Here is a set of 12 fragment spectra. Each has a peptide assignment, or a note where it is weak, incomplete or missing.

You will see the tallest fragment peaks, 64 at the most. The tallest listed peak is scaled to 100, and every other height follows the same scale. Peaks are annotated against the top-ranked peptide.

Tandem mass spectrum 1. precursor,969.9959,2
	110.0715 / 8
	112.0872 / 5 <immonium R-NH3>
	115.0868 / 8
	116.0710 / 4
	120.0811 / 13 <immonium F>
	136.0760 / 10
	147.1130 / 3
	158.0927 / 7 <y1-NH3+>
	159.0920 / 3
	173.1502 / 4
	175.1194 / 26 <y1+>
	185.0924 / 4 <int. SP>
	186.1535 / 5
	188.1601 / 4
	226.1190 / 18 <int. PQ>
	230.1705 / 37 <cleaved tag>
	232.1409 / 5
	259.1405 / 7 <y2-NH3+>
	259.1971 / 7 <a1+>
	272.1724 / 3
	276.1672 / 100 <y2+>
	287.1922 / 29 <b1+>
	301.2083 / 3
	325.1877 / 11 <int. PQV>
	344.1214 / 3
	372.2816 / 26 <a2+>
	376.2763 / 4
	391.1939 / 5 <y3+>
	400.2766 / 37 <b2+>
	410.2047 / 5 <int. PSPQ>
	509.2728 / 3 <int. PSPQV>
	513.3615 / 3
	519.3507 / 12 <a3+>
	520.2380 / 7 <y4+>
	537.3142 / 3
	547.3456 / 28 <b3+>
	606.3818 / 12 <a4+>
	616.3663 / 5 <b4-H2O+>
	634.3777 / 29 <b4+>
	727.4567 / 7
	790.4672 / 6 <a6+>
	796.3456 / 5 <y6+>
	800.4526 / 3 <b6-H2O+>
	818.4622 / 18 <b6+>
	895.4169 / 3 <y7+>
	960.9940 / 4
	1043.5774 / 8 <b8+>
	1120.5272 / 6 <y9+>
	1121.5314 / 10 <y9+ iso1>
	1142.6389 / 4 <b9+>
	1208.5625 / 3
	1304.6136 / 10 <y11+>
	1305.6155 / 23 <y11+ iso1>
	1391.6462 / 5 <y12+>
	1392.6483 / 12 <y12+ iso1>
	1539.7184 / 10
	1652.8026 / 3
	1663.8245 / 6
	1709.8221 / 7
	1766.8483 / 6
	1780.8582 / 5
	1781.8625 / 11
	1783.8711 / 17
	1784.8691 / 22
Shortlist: {"(+229.16)-GLFSPSPQVFEEDTR picked at isotope +1": "99%"}

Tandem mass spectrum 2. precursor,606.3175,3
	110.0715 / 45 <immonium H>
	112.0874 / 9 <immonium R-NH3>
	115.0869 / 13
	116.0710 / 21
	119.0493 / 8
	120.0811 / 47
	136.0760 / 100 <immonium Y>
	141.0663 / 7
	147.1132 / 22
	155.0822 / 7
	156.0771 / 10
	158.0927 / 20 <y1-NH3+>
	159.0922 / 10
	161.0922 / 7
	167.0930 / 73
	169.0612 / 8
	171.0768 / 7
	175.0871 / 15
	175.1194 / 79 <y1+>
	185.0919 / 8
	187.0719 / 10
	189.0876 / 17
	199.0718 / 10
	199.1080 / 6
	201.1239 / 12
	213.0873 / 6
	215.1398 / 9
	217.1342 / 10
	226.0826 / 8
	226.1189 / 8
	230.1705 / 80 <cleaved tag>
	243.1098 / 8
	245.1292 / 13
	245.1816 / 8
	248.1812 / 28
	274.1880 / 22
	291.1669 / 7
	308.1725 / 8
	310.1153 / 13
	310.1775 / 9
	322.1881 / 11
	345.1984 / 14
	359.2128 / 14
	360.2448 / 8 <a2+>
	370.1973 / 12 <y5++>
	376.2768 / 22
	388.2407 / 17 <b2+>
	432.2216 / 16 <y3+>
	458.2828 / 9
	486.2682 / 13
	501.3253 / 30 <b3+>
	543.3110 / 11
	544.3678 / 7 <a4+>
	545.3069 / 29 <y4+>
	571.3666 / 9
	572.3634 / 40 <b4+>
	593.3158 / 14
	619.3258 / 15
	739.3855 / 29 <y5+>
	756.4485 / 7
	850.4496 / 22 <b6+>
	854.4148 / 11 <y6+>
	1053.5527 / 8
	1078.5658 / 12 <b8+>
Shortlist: {"(+229.16)-GTIAYDIDH(+57.02)IQER": "75%"}

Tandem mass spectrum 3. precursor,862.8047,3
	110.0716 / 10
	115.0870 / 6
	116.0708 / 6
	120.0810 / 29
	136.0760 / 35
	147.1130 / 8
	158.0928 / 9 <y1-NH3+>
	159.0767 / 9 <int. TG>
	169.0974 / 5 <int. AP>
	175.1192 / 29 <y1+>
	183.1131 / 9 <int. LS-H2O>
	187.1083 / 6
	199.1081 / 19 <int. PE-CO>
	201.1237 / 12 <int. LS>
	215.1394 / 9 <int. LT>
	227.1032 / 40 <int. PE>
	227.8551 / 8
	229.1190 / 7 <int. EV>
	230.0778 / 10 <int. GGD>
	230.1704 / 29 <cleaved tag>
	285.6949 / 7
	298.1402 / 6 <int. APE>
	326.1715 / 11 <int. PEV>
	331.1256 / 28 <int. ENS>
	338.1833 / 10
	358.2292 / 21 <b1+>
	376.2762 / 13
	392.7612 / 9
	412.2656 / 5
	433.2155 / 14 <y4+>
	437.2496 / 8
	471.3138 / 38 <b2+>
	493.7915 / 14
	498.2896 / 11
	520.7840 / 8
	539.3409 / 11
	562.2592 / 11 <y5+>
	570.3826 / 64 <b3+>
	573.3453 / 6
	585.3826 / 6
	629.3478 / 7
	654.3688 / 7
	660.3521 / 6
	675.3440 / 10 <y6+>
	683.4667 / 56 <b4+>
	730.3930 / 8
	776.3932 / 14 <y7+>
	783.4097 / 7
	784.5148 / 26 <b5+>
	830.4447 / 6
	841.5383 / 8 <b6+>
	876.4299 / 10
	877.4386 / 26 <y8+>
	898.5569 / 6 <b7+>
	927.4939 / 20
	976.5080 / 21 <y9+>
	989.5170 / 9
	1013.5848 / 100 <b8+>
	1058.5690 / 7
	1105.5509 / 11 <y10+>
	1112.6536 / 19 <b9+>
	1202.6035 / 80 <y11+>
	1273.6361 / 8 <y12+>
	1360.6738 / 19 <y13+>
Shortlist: {"(+229.16)-QIVLTGGDVLSAPEVTTLENSGR picked at isotope +1": "99%"}

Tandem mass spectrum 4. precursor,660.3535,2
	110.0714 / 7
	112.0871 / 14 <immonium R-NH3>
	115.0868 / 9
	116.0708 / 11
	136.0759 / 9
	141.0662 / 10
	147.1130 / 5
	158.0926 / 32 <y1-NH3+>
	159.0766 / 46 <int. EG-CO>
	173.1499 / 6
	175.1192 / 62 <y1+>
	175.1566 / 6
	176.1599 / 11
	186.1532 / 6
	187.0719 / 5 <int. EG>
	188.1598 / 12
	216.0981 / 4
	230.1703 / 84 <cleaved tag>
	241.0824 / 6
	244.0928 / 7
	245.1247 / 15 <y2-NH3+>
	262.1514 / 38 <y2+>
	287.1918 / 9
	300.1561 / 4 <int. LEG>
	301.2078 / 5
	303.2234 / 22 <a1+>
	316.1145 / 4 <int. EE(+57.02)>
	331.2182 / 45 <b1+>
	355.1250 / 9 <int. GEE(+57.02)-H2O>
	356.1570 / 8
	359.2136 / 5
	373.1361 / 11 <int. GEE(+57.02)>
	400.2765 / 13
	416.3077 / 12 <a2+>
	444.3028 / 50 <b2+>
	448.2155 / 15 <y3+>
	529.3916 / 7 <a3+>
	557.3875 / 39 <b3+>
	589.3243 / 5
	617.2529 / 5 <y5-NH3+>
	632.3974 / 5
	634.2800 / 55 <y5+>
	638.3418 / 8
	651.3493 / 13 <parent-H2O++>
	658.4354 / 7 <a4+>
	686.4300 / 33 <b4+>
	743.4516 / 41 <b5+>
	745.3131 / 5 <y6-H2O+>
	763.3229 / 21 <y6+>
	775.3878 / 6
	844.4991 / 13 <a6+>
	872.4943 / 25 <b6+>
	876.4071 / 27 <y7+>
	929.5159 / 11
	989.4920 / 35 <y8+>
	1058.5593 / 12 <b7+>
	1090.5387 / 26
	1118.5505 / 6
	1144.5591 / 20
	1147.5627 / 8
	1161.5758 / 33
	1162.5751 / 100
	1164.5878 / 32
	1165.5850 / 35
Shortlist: {"(+229.16)-TLLEGEE(+57.02)SR": "75%"}

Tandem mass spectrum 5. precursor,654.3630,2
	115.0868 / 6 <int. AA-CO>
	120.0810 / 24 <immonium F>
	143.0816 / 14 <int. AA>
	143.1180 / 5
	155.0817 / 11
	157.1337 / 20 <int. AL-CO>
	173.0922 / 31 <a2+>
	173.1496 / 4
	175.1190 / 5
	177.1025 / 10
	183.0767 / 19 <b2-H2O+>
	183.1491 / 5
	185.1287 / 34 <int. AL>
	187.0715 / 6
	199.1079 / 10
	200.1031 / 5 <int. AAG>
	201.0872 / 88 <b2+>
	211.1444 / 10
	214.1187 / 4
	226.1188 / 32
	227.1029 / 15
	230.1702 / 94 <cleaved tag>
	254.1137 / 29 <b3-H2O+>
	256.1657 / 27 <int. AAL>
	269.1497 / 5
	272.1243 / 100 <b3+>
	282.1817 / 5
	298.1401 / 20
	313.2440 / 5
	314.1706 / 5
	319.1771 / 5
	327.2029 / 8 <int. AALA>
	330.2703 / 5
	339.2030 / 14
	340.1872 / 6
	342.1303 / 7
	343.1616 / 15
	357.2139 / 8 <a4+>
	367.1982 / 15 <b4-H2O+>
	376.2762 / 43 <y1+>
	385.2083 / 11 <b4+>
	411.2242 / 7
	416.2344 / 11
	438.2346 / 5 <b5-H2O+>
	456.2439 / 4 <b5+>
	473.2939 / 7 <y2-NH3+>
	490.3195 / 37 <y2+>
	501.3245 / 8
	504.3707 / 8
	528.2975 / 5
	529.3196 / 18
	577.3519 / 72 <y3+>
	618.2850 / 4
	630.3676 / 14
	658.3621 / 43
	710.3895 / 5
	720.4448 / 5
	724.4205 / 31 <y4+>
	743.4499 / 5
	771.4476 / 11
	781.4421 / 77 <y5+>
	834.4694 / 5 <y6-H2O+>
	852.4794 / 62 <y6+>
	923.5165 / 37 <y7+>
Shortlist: {"EAALAAGFSNK(+229.16)": "99%"}

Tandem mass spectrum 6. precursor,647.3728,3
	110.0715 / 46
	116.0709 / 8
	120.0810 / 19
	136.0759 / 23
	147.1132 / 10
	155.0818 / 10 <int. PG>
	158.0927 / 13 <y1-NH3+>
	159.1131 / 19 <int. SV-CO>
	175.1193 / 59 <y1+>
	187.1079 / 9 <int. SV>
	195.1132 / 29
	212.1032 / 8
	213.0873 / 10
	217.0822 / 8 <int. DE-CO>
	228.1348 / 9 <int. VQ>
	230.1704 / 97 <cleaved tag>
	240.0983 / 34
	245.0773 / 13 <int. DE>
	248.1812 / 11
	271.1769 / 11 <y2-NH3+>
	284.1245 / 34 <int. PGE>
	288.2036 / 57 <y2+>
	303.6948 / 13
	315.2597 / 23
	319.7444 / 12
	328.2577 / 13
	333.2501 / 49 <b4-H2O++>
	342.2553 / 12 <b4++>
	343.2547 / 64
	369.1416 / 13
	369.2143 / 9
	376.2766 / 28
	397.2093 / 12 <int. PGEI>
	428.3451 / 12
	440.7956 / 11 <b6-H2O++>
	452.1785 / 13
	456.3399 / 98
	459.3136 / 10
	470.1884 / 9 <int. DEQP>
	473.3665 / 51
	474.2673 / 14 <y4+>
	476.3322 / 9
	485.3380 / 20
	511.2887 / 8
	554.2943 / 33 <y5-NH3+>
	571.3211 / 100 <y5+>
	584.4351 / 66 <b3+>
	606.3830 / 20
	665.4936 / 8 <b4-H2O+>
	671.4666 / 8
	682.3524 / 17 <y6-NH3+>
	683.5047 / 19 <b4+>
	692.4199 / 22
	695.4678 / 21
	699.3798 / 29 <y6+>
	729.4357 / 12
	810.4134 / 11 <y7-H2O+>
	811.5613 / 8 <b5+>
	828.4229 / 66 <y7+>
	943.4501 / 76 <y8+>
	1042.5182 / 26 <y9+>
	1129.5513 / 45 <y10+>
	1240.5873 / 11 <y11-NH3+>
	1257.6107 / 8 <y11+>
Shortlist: {"ILK(+229.16)VQSVDEQPGEIR": "99%"}

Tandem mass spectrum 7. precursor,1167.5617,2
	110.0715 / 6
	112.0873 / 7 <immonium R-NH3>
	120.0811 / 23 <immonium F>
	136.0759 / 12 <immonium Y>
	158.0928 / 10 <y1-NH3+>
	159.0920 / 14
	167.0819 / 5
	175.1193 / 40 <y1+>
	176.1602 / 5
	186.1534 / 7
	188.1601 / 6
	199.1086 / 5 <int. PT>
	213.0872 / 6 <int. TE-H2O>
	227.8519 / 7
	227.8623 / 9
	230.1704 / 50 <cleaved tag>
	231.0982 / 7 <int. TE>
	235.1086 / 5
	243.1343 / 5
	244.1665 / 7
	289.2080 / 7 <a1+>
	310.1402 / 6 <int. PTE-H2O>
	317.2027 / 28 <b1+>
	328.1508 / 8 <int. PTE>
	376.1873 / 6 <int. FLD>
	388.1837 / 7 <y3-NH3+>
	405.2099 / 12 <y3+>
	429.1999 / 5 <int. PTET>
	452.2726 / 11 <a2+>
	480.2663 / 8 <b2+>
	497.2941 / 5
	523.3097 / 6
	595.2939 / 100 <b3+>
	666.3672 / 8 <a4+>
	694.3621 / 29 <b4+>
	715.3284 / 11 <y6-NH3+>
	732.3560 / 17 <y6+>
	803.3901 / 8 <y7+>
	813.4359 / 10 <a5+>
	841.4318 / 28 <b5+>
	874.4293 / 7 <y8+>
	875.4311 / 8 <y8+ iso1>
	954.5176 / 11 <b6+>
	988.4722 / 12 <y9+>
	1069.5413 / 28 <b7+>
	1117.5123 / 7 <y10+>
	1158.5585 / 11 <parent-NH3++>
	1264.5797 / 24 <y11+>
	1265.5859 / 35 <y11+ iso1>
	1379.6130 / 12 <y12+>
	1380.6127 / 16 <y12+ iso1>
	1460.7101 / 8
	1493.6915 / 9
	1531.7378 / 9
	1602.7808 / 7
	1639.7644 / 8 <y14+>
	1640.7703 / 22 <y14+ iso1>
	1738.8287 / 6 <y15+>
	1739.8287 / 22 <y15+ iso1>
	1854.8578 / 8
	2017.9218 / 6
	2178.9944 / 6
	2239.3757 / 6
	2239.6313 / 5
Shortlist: {"(+229.16)-SYDVFLDFENAAPTETER picked at isotope +1": "99%"}

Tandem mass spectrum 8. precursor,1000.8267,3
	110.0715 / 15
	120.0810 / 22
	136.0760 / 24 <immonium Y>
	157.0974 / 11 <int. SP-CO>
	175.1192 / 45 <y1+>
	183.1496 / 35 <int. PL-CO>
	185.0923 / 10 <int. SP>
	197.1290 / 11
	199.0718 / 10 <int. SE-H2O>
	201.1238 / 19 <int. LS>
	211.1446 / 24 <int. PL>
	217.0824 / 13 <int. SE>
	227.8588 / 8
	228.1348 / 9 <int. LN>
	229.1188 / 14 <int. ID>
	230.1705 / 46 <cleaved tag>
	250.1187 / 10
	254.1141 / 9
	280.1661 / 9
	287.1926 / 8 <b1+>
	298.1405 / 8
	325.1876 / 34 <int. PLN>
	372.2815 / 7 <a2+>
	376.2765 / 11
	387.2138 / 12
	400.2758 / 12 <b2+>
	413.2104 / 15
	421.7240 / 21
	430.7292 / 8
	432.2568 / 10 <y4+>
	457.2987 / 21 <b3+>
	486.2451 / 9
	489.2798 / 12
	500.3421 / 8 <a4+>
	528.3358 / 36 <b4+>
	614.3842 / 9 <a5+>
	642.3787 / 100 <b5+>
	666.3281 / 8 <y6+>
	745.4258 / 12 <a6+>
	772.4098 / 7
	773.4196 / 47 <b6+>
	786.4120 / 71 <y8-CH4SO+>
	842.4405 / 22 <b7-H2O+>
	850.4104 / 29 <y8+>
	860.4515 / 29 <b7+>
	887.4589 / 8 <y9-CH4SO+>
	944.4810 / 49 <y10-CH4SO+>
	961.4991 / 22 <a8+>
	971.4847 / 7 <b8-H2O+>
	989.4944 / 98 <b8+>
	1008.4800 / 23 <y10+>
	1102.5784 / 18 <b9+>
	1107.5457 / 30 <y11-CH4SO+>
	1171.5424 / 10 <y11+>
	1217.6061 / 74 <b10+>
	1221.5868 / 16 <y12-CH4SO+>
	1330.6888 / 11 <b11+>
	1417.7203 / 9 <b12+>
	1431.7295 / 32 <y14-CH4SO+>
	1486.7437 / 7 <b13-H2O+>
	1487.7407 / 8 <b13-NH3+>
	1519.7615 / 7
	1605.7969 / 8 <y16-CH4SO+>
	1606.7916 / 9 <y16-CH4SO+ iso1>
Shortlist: {"(+229.16)-GLGANMSEIDLSSPLNYGTPSSM(+15.99)GSIR picked at isotope +1": "98%"}

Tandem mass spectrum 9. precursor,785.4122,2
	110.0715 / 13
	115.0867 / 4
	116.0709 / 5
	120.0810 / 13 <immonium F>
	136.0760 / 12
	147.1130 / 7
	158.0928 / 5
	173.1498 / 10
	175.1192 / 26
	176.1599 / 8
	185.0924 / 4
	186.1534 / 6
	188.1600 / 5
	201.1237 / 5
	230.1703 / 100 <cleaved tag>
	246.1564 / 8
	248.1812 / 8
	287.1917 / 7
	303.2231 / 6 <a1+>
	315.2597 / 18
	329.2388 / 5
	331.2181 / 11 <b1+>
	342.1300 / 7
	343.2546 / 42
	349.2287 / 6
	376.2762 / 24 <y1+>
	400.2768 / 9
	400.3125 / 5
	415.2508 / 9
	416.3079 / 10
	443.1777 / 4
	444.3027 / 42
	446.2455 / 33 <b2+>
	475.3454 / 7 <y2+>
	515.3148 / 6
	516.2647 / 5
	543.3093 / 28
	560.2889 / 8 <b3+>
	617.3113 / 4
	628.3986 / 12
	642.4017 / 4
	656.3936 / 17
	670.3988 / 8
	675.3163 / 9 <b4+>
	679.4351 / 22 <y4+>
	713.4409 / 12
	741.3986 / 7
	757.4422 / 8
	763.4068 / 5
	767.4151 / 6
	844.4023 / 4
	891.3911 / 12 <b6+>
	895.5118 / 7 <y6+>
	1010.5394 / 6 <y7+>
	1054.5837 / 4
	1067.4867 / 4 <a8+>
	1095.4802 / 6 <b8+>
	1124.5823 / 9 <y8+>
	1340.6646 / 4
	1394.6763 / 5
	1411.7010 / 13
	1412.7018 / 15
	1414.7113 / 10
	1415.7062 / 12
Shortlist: {"(+229.16)-TN(+0.98)NDTDGFVK(+229.16)": "99%"}

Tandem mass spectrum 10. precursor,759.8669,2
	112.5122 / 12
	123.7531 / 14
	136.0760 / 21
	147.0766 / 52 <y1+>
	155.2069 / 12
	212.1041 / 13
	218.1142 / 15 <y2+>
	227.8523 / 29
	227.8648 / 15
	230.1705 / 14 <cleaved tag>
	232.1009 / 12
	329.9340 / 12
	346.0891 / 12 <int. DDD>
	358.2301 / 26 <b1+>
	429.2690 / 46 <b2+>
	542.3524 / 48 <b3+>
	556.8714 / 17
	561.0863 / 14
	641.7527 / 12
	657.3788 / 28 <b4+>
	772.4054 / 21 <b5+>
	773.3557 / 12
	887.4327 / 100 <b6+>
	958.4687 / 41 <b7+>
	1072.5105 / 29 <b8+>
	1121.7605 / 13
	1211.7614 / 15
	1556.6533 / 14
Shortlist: {"(+229.16)-QAIDDDANQTAQ": "99%"}

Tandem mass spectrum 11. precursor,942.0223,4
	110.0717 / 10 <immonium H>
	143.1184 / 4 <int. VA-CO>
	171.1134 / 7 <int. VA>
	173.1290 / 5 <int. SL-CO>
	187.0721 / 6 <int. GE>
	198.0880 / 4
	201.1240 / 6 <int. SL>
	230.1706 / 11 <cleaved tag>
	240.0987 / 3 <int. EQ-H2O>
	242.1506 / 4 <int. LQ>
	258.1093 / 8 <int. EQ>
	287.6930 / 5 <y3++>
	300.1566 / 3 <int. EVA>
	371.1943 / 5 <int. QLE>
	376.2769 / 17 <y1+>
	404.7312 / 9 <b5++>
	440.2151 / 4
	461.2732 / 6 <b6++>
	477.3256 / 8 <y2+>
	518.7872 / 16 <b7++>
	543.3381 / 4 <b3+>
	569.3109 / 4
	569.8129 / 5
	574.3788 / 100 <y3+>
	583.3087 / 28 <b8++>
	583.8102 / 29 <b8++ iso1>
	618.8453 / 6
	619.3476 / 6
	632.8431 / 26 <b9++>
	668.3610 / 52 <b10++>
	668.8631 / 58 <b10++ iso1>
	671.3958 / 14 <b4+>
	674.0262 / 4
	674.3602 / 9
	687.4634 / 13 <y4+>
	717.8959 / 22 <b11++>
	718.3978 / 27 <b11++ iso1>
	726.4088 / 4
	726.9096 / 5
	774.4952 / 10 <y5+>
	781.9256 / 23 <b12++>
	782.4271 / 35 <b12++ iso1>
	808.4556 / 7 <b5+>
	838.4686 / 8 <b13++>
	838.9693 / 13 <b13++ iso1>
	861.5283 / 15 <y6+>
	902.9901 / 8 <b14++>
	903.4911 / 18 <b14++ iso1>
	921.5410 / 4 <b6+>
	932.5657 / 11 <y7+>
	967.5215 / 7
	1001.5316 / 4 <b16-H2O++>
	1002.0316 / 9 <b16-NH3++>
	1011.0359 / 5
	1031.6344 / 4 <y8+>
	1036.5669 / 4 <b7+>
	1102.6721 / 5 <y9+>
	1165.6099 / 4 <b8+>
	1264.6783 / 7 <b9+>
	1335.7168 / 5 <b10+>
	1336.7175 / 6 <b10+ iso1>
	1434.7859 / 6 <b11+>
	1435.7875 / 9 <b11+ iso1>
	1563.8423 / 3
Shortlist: {"(+229.16)-EALQHLDEVAVQLEQSLGEAATVAVASSLPTK(+229.16) picked at isotope +2": "95%"}

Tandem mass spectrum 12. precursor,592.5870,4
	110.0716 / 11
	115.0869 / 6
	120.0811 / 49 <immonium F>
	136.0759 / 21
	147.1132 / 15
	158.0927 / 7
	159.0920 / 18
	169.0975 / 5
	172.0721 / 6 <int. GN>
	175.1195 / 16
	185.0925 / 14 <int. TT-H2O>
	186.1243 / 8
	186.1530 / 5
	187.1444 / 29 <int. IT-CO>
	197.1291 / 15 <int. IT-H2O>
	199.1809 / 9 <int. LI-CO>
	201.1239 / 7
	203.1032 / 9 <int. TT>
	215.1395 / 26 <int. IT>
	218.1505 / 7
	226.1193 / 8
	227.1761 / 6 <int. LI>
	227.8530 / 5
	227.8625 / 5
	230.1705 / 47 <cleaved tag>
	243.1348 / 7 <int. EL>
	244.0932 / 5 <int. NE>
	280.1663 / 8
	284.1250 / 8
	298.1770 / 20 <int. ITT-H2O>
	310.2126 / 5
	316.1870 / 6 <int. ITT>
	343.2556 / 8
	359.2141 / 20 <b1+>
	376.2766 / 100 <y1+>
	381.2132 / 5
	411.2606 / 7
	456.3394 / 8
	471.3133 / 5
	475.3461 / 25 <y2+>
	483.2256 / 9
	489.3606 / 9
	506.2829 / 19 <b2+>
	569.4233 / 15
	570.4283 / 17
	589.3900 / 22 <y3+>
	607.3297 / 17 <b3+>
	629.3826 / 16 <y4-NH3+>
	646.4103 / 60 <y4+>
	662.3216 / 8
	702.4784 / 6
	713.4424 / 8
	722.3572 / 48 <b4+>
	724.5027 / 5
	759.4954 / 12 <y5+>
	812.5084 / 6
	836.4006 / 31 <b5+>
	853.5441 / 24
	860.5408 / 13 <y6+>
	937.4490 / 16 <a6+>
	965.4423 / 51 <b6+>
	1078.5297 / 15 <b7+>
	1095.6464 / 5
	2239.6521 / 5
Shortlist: {"(+229.16)-EFTDNELITTLTIGNVK(+229.16) picked at isotope +1": "99%"}

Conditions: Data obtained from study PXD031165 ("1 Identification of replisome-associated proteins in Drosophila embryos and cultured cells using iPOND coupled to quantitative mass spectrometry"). The specimen is from Drosophila melanogaster. Proteins were cut into peptides with trypsin. For these spectra the fragmentation method was HCD.